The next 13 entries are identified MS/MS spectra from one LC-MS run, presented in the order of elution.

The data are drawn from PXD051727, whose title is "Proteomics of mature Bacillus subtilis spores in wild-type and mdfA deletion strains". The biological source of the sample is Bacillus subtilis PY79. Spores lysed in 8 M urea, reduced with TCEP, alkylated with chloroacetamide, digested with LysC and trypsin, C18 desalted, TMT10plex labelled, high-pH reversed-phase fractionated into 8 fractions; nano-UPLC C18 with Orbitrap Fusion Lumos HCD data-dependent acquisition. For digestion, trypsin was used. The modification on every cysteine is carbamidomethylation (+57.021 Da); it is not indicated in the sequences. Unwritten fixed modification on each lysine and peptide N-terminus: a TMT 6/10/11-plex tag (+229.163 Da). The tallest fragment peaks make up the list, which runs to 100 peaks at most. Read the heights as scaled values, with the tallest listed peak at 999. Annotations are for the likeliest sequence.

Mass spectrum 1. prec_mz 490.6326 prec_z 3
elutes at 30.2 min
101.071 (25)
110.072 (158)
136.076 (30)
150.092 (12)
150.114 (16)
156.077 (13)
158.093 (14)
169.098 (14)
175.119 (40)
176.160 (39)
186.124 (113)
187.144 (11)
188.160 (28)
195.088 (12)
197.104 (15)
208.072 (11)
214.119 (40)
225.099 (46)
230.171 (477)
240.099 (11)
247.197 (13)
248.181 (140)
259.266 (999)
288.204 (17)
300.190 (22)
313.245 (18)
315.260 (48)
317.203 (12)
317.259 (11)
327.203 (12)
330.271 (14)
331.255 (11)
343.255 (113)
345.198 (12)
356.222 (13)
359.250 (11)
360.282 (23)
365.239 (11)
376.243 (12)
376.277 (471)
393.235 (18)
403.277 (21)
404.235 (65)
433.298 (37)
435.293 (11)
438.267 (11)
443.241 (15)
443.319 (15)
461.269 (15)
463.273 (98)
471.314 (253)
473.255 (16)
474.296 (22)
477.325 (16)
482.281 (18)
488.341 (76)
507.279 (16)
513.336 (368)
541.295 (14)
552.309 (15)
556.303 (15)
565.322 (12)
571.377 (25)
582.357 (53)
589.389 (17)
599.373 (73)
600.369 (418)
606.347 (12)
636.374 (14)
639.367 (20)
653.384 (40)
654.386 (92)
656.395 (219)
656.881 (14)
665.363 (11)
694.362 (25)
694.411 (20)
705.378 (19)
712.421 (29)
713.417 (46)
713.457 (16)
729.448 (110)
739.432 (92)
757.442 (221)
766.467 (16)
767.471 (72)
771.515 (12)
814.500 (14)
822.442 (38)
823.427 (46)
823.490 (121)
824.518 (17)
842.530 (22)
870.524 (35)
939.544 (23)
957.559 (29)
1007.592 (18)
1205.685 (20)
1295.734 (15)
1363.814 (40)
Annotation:
* 376.277 = y1
* 513.336 = y2
* 600.369 = y3
* 713.457 = y4
* 814.500 = y5
* 343.255 = b1
* 471.314 = b2
* 599.373 = b3
* 656.395 = b4
* 757.442 = b5
* 870.524 = b6
* 957.559 = b7
* 359.250 = y1-NH3
* 582.357 = y3-H2O
* 639.367 = b4-NH3
* 739.432 = b5-H2O
* 939.544 = b7-H2O
* 315.260 = a1
* 443.319 = a2
* 571.377 = a3
* 729.448 = a5
* 842.530 = a6
* 197.104 = internal-SH-CO
* 225.099 = internal-SH
* 101.071 = imm Q
* 110.072 = imm H
* 230.171 = tag ion
Peptide: LQQGTISHK (confidence 0.99)

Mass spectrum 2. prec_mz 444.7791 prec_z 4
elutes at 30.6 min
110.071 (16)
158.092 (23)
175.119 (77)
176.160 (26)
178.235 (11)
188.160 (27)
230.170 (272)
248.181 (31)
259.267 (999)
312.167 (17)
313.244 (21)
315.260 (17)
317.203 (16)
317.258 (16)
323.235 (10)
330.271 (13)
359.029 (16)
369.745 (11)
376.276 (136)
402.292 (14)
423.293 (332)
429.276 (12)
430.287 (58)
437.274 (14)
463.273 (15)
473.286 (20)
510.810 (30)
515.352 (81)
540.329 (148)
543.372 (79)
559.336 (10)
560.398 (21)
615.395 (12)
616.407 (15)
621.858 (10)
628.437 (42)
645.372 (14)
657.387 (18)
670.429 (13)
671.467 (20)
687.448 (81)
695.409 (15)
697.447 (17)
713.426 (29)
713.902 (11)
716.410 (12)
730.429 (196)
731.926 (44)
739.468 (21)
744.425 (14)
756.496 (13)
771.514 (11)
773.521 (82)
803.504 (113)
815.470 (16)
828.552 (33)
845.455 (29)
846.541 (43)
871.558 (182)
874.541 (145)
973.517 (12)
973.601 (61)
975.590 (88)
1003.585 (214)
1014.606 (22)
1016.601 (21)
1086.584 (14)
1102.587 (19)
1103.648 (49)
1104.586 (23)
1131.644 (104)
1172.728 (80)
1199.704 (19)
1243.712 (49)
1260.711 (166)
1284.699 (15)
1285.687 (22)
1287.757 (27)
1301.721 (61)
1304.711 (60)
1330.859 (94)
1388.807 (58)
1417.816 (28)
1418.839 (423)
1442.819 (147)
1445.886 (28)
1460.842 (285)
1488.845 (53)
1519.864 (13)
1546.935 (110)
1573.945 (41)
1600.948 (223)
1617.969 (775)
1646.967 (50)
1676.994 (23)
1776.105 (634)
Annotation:
* 376.276 = y1
* 323.235 = y3++
* 773.521 = y4
* 973.601 = y6
* 1330.859 = y7
* 1445.886 = y8
* 803.504 = b3
* 874.541 = b4
* 1003.585 = b5
* 1131.644 = b6
* 515.352 = y2-NH3
* 628.437 = y3-NH3
* 756.496 = y4-NH3
* 846.541 = a4
* 975.590 = a5
* 1103.648 = a6
* 1776.105 = p
* 230.170 = tag ion
Peptide: TDKAEQLRK (confidence 0.90)

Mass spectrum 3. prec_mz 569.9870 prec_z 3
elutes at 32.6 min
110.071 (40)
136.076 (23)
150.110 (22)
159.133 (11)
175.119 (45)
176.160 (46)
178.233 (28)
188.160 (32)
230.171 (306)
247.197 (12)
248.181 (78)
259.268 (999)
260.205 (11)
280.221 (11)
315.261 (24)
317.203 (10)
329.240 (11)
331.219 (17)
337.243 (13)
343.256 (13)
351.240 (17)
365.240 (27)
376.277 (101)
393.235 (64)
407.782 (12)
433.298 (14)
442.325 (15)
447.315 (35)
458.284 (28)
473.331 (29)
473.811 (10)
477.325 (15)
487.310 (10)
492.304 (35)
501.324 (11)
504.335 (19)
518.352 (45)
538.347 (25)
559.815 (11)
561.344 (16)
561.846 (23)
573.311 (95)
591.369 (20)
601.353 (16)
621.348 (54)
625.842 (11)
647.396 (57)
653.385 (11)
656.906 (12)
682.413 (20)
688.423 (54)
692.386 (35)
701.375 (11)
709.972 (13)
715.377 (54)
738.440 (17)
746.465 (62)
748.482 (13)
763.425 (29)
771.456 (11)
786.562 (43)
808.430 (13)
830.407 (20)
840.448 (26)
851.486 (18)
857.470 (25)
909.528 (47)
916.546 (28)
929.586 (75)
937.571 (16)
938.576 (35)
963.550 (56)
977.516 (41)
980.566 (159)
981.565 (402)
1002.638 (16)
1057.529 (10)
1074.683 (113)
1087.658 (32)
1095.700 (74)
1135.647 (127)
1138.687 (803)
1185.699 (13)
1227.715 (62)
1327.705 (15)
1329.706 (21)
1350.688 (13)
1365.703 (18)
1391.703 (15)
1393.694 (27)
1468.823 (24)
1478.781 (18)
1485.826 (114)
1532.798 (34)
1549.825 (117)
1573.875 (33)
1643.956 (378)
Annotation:
* 376.277 = y1
* 447.315 = y2
* 504.335 = y3
* 591.369 = y4
* 688.423 = y5
* 851.486 = y6
* 1135.647 = y8
* 625.842 = y9++
* 1365.703 = y10
* 343.256 = b1
* 458.284 = b2
* 573.311 = b3
* 701.375 = b4
* 857.470 = b5
* 487.310 = y3-NH3
* 559.815 = y8-NH3++
* 840.448 = b5-NH3
* 315.261 = a1
* 136.076 = imm Y
* 230.171 = tag ion
Peptide: IDDQRYPSGAK (confidence 0.90)

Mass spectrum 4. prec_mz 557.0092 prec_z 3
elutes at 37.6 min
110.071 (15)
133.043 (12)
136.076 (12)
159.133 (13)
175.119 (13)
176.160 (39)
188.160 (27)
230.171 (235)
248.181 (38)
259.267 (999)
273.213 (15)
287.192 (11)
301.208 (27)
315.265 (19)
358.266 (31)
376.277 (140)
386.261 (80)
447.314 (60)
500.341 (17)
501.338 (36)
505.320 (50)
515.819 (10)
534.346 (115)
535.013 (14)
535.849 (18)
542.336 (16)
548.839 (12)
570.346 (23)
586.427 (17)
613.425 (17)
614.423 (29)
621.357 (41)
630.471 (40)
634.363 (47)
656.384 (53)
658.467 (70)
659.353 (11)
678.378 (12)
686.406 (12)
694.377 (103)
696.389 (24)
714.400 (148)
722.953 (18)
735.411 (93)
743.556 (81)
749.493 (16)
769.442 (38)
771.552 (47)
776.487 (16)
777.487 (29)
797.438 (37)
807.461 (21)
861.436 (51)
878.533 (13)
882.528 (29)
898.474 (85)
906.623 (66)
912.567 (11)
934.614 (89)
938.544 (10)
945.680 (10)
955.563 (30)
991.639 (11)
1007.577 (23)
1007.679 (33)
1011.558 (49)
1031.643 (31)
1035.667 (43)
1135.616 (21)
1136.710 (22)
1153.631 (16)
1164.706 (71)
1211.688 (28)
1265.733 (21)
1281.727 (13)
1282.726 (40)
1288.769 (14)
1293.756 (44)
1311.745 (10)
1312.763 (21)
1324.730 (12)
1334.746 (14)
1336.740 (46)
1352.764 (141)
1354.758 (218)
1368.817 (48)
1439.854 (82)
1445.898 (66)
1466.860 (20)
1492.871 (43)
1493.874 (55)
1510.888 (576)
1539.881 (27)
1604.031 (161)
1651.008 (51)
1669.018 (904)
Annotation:
* 376.277 = y1
* 505.320 = y2
* 634.363 = y3
* 735.411 = y4
* 898.474 = y5
* 1011.558 = y6
* 1368.817 = y7
* 301.208 = b1
* 658.467 = b2
* 771.552 = b3
* 934.614 = b4
* 1035.667 = b5
* 1164.706 = b6
* 1293.756 = b7
* 358.266 = y1-H2O
* 273.213 = a1
* 630.471 = a2
* 743.556 = a3
* 906.623 = a4
* 1136.710 = a6
* 1669.018 = p
* 136.076 = imm Y
* 230.171 = tag ion
Peptide: AKLYTEEK (confidence 0.99)
Likely also present: GVPSSGM[+15.9949]ICSAK/3 at m/z 556.63, with b2 386.261, y2 447.314, y3 534.346, b4 570.346, y4 694.377, b6 714.400, y5 807.461, b7 861.436

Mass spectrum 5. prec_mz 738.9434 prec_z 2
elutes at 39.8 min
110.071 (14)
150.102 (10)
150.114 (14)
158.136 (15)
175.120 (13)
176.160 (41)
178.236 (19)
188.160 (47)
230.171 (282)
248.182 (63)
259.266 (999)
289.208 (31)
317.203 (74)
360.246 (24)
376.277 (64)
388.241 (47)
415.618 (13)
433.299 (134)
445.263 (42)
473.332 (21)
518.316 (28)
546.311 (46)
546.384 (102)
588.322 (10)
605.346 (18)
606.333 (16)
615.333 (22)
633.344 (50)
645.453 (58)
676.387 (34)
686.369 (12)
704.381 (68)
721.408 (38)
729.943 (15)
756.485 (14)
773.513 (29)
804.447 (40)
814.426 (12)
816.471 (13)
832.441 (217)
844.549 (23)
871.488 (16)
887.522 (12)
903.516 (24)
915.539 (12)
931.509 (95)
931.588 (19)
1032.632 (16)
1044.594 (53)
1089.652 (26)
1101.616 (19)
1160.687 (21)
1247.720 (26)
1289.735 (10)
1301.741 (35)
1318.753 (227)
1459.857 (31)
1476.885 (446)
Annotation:
* 376.277 = y1
* 433.299 = y2
* 546.384 = y3
* 645.453 = y4
* 773.513 = y5
* 844.549 = y6
* 931.588 = y7
* 1032.632 = y8
* 1089.652 = y9
* 1160.687 = y10
* 317.203 = b1
* 388.241 = b2
* 445.263 = b3
* 546.311 = b4
* 633.344 = b5
* 704.381 = b6
* 832.441 = b7
* 931.509 = b8
* 1044.594 = b9
* 1101.616 = b10
* 756.485 = y5-NH3
* 615.333 = b5-H2O
* 686.369 = b6-H2O
* 814.426 = b7-H2O
* 289.208 = a1
* 360.246 = a2
* 518.316 = a4
* 605.346 = a5
* 676.387 = a6
* 804.447 = a7
* 903.516 = a8
* 729.943 = p-H2O++
* 1476.885 = p
* 230.171 = tag ion
Peptide: SAGTSAQVLGK (confidence 0.99)

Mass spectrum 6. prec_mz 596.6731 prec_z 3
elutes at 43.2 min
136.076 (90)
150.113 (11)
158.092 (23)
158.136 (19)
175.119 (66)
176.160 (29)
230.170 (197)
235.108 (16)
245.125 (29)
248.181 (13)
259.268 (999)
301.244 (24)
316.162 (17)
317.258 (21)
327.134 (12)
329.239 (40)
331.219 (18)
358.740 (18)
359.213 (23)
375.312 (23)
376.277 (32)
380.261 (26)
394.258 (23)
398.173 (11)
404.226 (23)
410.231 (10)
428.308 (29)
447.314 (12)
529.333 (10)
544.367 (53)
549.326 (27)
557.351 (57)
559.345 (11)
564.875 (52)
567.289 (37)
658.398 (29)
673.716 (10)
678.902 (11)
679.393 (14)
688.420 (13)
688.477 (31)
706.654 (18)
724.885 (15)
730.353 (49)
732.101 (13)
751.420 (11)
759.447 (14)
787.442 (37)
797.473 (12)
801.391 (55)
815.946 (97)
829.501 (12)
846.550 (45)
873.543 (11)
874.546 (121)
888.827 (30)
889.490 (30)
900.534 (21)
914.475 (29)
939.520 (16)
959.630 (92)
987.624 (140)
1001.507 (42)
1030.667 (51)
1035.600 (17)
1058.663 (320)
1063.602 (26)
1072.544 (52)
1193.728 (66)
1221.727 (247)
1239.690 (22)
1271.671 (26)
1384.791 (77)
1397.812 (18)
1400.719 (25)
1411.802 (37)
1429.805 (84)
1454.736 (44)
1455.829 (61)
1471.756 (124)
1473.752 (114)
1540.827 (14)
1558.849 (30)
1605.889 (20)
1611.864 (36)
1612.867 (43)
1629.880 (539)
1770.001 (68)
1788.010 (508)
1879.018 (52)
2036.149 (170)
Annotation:
* 175.119 = y1
* 404.226 = y4
* 567.289 = y5
* 730.353 = y6
* 801.391 = y7
* 914.475 = y8
* 1001.507 = y9
* 1072.544 = y10
* 1429.805 = y11
* 359.213 = b1
* 358.740 = b2++
* 394.258 = b3++
* 874.546 = b4
* 987.624 = b5
* 1058.663 = b6
* 1221.727 = b7
* 1384.791 = b8
* 1455.829 = b9
* 158.092 = y1-NH3
* 245.125 = y2-NH3
* 316.162 = y3-NH3
* 1411.802 = y11-H2O
* 331.219 = a1
* 688.477 = a2
* 846.550 = a4
* 959.630 = a5
* 1030.667 = a6
* 1193.728 = a7
* 1788.010 = p
* 398.173 = internal-AYY
* 136.076 = imm Y
* 230.170 = tag ion
Peptide: EKASLAYYAASR (confidence 0.99)

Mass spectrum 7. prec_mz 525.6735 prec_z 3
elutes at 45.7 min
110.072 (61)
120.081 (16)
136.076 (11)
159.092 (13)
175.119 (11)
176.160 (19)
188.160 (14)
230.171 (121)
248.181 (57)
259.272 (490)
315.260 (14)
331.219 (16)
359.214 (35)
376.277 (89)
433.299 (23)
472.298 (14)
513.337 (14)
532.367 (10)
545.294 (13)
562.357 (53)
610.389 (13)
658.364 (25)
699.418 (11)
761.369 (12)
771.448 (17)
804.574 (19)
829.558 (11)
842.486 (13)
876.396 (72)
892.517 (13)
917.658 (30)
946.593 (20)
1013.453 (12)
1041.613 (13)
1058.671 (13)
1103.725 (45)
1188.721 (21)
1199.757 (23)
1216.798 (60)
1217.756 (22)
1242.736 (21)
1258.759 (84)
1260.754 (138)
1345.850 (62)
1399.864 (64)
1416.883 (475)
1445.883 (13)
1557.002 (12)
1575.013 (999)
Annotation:
* 376.277 = y1
* 804.574 = y3
* 917.658 = y4
* 1103.725 = y6
* 1216.798 = y7
* 359.214 = b1
* 472.298 = b2
* 658.364 = b4
* 771.448 = b5
* 842.486 = b6
* 331.219 = a1
* 1575.013 = p
* 230.171 = tag ion
Peptide: EIGELAKK (confidence 0.90)

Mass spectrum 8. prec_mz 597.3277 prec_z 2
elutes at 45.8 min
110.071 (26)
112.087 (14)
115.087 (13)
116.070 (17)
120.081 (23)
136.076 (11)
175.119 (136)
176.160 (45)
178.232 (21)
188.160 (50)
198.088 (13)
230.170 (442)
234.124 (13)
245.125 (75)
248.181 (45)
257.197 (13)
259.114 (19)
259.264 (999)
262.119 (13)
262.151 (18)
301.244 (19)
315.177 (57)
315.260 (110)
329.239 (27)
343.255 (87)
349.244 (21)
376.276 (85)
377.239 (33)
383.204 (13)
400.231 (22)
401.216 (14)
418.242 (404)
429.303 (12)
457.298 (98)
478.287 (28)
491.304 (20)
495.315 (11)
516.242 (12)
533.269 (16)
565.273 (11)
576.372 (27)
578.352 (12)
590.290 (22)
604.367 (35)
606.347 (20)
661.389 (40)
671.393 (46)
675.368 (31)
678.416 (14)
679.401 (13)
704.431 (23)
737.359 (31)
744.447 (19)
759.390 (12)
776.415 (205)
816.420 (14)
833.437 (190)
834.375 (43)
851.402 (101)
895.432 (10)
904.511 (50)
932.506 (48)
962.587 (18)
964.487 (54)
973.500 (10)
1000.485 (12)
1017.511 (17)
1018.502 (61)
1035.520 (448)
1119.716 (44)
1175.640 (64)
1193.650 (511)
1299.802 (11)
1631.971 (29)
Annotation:
* 175.119 = y1
* 262.151 = y2
* 418.242 = y4
* 533.269 = y5
* 590.290 = y6
* 737.359 = y7
* 851.402 = y8
* 343.255 = b1
* 457.298 = b2
* 604.367 = b3
* 661.389 = b4
* 776.415 = b5
* 833.437 = b6
* 932.506 = b7
* 245.125 = y2-NH3
* 400.231 = y4-H2O
* 401.216 = y4-NH3
* 516.242 = y5-NH3
* 834.375 = y8-NH3
* 759.390 = b5-NH3
* 315.260 = a1
* 429.303 = a2
* 576.372 = a3
* 904.511 = a7
* 1193.650 = p
* 112.087 = imm R-NH3
* 120.081 = imm F
* 230.170 = tag ion
Peptide: INFGDGVSR (confidence 0.99)

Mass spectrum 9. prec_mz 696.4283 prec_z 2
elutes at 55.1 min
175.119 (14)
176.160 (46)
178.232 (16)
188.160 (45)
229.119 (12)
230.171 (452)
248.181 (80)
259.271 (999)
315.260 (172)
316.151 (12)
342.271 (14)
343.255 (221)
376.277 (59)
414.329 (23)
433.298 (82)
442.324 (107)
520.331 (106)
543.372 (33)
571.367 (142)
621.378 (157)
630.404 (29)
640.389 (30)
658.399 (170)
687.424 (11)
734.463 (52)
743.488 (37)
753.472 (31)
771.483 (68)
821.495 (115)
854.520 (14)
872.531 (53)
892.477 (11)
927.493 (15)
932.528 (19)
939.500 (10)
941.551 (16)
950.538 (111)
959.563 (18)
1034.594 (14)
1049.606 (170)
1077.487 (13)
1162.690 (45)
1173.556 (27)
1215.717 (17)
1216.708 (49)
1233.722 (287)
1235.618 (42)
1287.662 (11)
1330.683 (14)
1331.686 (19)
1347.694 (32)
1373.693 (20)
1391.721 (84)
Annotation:
* 376.277 = y1
* 433.298 = y2
* 520.331 = y3
* 621.378 = y4
* 734.463 = y5
* 821.495 = y6
* 950.538 = y7
* 1049.606 = y8
* 343.255 = b1
* 442.324 = b2
* 571.367 = b3
* 658.399 = b4
* 771.483 = b5
* 872.531 = b6
* 959.563 = b7
* 932.528 = y7-H2O
* 640.389 = b4-H2O
* 753.472 = b5-H2O
* 854.520 = b6-H2O
* 941.551 = b7-H2O
* 315.260 = a1
* 414.329 = a2
* 543.372 = a3
* 630.404 = a4
* 743.488 = a5
* 687.424 = p-H2O++
* 229.119 = internal-VE
* 316.151 = internal-VES
* 230.171 = tag ion
Peptide: IVESITSGK (confidence 0.99)

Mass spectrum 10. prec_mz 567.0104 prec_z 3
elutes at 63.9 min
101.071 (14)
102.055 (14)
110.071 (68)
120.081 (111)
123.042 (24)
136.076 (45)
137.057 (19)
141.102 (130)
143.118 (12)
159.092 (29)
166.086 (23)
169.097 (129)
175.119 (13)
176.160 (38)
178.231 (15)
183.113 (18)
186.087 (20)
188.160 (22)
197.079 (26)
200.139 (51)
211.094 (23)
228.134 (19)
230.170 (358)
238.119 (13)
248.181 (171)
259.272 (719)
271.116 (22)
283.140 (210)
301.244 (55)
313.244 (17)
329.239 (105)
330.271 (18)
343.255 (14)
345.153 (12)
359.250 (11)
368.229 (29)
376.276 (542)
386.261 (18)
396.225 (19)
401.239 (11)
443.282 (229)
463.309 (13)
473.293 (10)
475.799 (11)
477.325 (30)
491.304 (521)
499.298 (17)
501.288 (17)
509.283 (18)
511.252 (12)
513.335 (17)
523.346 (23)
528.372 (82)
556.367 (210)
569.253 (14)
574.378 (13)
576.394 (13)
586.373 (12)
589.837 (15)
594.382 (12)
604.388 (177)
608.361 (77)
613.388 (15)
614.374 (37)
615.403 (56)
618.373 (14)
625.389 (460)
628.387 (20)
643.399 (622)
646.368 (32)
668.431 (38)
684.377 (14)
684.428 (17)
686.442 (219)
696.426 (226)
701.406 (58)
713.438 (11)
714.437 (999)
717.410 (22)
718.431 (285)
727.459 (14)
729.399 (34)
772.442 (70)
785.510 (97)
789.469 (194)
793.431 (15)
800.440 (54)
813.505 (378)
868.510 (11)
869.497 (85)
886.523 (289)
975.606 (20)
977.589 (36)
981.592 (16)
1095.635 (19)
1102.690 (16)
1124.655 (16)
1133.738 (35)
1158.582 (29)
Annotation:
* 376.276 = y1
* 491.304 = y2
* 604.388 = y3
* 718.431 = y4
* 789.469 = y5
* 886.523 = y6
* 329.239 = b1
* 443.282 = b2
* 556.367 = b3
* 643.399 = b4
* 714.437 = b5
* 813.505 = b6
* 981.592 = b8
* 1095.635 = b9
* 359.250 = y1-NH3
* 473.293 = y2-H2O
* 586.373 = y3-H2O
* 701.406 = y4-NH3
* 772.442 = y5-NH3
* 868.510 = y6-H2O
* 869.497 = y6-NH3
* 625.389 = b4-H2O
* 696.426 = b5-H2O
* 301.244 = a1
* 528.372 = a3
* 615.403 = a4
* 686.442 = a5
* 785.510 = a6
* 141.102 = internal-PA-CO
* 169.097 = internal-PA
* 186.087 = internal-AN
* 200.139 = internal-NL-CO
* 228.134 = internal-NL
* 283.140 = internal-PAN
* 396.225 = internal-PANI
* 511.252 = internal-PANID
* 230.170 = tag ion
Peptide: VNLSAVPANIDK (confidence 0.99)

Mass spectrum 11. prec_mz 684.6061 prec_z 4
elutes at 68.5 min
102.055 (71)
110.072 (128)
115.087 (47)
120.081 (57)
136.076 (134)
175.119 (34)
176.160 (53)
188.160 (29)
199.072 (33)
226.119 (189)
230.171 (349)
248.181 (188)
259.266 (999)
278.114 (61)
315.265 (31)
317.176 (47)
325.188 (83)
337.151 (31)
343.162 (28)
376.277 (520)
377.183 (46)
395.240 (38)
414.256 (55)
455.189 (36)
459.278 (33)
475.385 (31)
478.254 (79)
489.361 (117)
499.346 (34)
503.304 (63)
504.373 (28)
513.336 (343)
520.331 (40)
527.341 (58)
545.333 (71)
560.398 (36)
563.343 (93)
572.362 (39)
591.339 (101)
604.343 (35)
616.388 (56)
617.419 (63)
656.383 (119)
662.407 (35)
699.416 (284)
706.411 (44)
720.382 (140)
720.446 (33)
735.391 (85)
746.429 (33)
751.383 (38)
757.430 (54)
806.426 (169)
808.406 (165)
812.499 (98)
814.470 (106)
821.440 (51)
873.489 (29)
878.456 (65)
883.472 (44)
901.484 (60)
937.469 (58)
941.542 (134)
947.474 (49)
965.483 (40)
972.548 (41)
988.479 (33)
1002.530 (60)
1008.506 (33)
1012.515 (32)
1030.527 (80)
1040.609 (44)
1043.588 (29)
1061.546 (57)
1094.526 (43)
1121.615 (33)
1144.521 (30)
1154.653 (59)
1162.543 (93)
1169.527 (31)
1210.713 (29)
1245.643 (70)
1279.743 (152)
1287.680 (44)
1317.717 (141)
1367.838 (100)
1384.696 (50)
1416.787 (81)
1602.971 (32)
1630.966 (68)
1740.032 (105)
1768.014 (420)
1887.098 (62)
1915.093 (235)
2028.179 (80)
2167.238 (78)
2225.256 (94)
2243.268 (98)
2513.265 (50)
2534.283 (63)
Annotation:
* 376.277 = y1
* 513.336 = y2
* 699.416 = y3
* 812.499 = y4
* 941.542 = y5
* 1040.609 = y6
* 1154.653 = y7
* 1317.717 = y8
* 1416.787 = y9
* 478.254 = b2
* 591.339 = b3
* 720.382 = b4
* 878.456 = b6
* 965.483 = b7
* 1094.526 = b8
* 414.256 = b2-CH4SO
* 527.341 = b3-CH4SO
* 656.383 = b4-CH4SO
* 757.430 = b5-CH4SO
* 901.484 = b7-CH4SO
* 947.474 = b7-H2O
* 1030.527 = b8-CH4SO
* 563.343 = a3
* 325.188 = internal-PQV
* 343.162 = internal-NVE
* 377.183 = internal-VYN
* 102.055 = imm E
* 110.072 = imm H
* 136.076 = imm Y
* 230.171 = tag ion
Peptide: M[+15.9949]TIETGSEPQVYNVEIWHK (confidence 0.99)

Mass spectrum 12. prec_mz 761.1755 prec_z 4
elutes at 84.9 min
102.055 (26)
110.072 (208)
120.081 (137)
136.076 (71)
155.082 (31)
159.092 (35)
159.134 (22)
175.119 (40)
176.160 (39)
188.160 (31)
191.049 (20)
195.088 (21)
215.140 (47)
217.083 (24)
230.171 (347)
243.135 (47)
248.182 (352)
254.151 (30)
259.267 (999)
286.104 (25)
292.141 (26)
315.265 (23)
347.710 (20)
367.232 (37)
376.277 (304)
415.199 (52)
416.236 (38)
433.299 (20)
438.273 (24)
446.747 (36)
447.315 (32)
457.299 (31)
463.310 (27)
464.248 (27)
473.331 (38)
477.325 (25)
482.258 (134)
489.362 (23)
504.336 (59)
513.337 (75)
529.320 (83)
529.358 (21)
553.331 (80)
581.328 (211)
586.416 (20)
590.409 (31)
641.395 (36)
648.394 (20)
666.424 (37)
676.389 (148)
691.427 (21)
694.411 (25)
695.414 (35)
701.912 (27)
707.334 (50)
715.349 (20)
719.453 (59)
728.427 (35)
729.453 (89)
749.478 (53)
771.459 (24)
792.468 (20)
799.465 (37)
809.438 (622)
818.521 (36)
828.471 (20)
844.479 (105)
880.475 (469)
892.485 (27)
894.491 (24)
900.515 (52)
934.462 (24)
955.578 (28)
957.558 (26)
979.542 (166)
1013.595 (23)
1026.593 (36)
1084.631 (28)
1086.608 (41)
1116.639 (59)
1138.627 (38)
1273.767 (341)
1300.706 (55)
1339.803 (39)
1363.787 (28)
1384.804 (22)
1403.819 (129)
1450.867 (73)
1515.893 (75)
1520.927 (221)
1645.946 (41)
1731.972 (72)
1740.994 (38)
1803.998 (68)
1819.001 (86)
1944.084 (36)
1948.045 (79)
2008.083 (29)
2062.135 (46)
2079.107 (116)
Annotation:
* 376.277 = y1
* 504.336 = y2
* 641.395 = y3
* 728.427 = y4
* 799.465 = y5
* 900.515 = y6
* 1013.595 = y7
* 1084.631 = y8
* 1450.867 = y12
* 416.236 = b2
* 529.320 = b3
* 676.389 = b4
* 844.479 = b6
* 957.558 = b7
* 1086.608 = b8
* 1300.706 = b10
* 979.542 = b17++
* 648.394 = a4
* 254.151 = internal-PGV
* 292.141 = internal-PGH
* 367.232 = internal-PGVL
* 438.273 = internal-PGVLA
* 102.055 = imm E
* 110.072 = imm H
* 120.081 = imm F
* 230.171 = tag ion
Peptide: GEIFPALEVDPGHPGVLALTASHQK (confidence 0.99)

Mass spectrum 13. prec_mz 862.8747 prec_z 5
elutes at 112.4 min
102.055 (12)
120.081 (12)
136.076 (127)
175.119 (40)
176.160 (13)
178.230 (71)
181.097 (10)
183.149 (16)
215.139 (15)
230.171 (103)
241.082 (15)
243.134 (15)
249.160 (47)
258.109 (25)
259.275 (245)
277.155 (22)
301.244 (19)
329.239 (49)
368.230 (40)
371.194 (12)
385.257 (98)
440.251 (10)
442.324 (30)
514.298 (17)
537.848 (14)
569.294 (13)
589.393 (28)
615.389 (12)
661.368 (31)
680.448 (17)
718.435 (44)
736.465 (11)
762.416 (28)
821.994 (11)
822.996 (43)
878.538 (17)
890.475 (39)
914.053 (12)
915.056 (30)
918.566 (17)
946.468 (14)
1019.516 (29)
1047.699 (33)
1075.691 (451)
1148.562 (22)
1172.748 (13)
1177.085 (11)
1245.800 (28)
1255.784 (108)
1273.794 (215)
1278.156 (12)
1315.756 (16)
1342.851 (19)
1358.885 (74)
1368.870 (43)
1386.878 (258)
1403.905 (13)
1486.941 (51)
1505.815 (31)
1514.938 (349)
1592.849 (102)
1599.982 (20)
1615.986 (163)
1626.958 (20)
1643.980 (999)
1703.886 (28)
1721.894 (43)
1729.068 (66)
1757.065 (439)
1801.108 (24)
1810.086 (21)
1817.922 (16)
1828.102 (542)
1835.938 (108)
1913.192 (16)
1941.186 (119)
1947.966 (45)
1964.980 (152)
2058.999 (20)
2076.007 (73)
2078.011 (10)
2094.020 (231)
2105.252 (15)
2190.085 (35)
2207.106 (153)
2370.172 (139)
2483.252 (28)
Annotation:
* 175.119 = y1
* 385.257 = y3
* 514.298 = y4
* 661.368 = y5
* 762.416 = y6
* 890.475 = y7
* 1019.516 = y8
* 1148.562 = y9
* 1505.815 = y10
* 1592.849 = y11
* 1721.894 = y12
* 1835.938 = y13
* 1964.980 = y14
* 2094.020 = y15
* 2207.106 = y16
* 2370.172 = y17
* 2483.252 = y18
* 329.239 = b1
* 442.324 = b2
* 589.393 = b3
* 718.435 = b4
* 1075.691 = b5
* 1172.748 = b6
* 1273.794 = b7
* 1386.878 = b8
* 1514.938 = b9
* 1643.980 = b10
* 1757.065 = b11
* 1828.102 = b12
* 1941.186 = b13
* 368.230 = y3-NH3
* 1703.886 = y12-H2O
* 1817.922 = y13-H2O
* 1947.966 = y14-NH3
* 2076.007 = y15-H2O
* 2190.085 = y16-NH3
* 1177.085 = y17-NH3++
* 1255.784 = b7-H2O
* 1368.870 = b8-H2O
* 1626.958 = b10-NH3
* 1810.086 = b12-H2O
* 301.244 = a1
* 1047.699 = a5
* 1245.800 = a7
* 1358.885 = a8
* 1486.941 = a9
* 1615.986 = a10
* 1729.068 = a11
* 1913.192 = a13
* 215.139 = internal-TI
* 243.134 = internal-EL
* 249.160 = internal-LY-CO
* 258.109 = internal-QE
* 277.155 = internal-LY
* 371.194 = internal-IQE
* 440.251 = internal-PTIQ
* 569.294 = internal-PTIQE
* 102.055 = imm E
* 120.081 = imm F
* 136.076 = imm Y
* 230.171 = tag ion
Peptide: VLFEKPTIQELALYLEENESKEEQTFEPIR (confidence 0.99)